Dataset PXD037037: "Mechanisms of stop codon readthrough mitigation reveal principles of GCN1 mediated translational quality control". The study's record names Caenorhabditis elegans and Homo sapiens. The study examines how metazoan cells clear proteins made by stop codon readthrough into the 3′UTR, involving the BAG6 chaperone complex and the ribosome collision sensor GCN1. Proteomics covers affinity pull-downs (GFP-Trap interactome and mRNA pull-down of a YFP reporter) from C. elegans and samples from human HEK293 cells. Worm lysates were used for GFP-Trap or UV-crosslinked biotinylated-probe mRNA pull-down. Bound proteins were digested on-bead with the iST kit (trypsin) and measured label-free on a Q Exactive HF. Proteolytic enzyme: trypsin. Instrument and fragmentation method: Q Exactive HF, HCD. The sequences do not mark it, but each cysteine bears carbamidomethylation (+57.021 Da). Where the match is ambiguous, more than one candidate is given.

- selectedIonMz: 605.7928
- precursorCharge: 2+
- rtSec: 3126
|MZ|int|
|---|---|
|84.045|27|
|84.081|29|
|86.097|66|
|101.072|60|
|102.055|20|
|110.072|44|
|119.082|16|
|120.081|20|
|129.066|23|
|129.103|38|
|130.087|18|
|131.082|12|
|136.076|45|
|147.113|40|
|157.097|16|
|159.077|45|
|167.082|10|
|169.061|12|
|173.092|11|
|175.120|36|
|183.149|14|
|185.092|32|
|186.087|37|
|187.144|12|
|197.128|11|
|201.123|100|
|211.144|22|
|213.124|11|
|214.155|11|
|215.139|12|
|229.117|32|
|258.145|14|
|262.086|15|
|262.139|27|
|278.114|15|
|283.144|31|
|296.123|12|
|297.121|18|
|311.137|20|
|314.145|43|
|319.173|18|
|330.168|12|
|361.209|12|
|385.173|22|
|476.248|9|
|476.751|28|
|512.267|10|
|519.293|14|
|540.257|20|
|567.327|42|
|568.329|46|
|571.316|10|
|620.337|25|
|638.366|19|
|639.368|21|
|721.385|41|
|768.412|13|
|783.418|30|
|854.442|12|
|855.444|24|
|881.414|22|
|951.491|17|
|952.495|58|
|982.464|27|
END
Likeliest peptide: DITCTTSIGSR
Estimated confidence: almost certain
Monoisotopic mass: 1209.5660 Da
Precursor mass error: +4.2 ppm
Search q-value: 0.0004
Source protein: Uncharacterized protein F54D1.6 (F54D1.6, Q20762)
Organism: Caenorhabditis elegans
Precursor neutral mass: 1209.571 Da
What each peak is: 86.097 = immonium L/I, 175.120 = y1, 201.123 = a2, 229.117 = b2, 258.145 = internal SIG, 319.173 = y3, 330.168 = b3, 519.293 = y5, 620.337 = y6, 721.385 = y7, 881.414 = y8, 982.464 = y9